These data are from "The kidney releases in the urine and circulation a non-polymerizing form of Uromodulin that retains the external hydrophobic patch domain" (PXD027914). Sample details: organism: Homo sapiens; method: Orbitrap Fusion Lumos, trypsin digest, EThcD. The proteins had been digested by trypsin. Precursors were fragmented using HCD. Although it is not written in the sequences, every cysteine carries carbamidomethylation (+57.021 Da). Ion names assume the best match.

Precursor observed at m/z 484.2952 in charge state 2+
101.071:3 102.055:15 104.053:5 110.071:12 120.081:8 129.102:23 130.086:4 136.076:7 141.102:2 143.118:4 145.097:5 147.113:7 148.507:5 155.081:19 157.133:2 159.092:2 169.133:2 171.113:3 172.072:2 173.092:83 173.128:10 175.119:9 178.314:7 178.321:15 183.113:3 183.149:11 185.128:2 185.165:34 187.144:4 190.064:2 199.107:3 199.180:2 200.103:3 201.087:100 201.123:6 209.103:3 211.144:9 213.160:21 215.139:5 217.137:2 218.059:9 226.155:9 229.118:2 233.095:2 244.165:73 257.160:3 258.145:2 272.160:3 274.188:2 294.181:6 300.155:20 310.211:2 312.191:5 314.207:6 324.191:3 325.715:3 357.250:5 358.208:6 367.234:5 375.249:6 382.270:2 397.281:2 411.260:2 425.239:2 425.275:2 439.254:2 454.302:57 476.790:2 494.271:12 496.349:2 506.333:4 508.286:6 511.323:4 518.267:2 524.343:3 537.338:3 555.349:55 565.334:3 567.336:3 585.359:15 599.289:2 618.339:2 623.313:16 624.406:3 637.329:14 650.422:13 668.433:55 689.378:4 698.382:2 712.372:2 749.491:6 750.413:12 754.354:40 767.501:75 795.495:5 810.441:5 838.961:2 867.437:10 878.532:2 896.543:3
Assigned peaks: y1+ +K 147.113 | y2+ +P 244.165 | y3+ +L 357.250 | y4+ +P 454.302 | y5+ +T 555.349 | y6+ +L 668.433 | y7+ +V 767.501 | y8+ +E 896.543 | b2+ +AE 201.087 | b3+ +V 300.155 | y1-H2O+ 129.102 | y1-NH3+ 130.086 | y2-H2O+ 226.155 | y5-H2O+ 537.338 | y6-H2O+ 650.422 | y6-H2O++ 325.715 | y7-H2O+ 749.491 | y7-H2O++ 375.249 | y8-H2O+ 878.532 | a2+ 173.092 | a3+ 272.160 | internal-TP-CO 171.113 | internal-PL-CO 183.149 | internal-VL-CO 185.165 | internal-LT-CO 187.144 | internal-TP 199.107 | internal-EV-CO 201.123 | internal-PL 211.144 | internal-VL 213.160 | internal-LT 215.139 | internal-EV 229.118 | internal-LTP-H2O 294.181 | internal-LTP 312.191 | internal-VLT 314.207 | internal-VLTP 411.260 | internal-LTPL 425.275 | immonium E 102.055
Assignment: AEVLTPLPK (99%)
Modifications: none
Mass error: +0.9 ppm